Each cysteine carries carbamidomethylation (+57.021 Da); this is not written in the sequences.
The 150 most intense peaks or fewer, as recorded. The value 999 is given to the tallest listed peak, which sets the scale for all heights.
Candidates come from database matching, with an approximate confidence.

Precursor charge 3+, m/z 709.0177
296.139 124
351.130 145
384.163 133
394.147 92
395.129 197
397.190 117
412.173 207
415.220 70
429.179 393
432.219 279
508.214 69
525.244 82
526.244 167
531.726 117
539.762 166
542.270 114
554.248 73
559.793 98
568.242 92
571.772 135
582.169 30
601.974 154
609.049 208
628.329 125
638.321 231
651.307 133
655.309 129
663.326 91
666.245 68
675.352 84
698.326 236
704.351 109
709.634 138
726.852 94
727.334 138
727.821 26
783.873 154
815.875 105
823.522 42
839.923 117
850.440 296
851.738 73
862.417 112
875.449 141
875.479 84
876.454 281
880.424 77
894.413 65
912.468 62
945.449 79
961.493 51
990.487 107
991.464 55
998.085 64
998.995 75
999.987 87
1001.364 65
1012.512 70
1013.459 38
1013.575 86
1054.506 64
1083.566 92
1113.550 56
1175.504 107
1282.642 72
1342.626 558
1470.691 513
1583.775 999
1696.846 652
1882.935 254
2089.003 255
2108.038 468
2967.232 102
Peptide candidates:
#1 QNWLLQDNTHSIKDQER, probability 99%
Monoisotopic mass: 2124.0348 Da
Intensity explained: 41%
Cleavages seen: 10 of 16
Protein's organism: Mus musculus
Measured neutral mass: 2124.031 Da
Stretches of unproven order: D7-T9, S11-I12, K13-D14, Q15-R17
Interpreted peaks: y(3) at 432.219; b(4)-NH3 at 525.244; b(4) at 542.270; b(5)-NH3 at 638.321; y(5) at 675.352; y(12)-H2O(2+) at 726.852; y(12)-NH3(2+) at 727.334; y(13)-NH3(2+) at 783.873; y(14)-H2O(2+) at 839.923; y(7) at 875.449; b(7)-H2O at 880.424; y(16)-NH3(2+) at 990.487; y(16)(2+) at 998.995; y(8) at 1012.512; y(11) at 1342.626; y(12) at 1470.691; y(13) at 1583.775; y(14) at 1696.846; y(15) at 1882.935

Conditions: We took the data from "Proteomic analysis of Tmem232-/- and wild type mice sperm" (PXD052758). Species: Mus musculus. The protease used was trypsin. The mass spectrometer was timsTOF Pro. Fragment m/z values are singly charged equivalents where a charge could be assigned, and as recorded otherwise.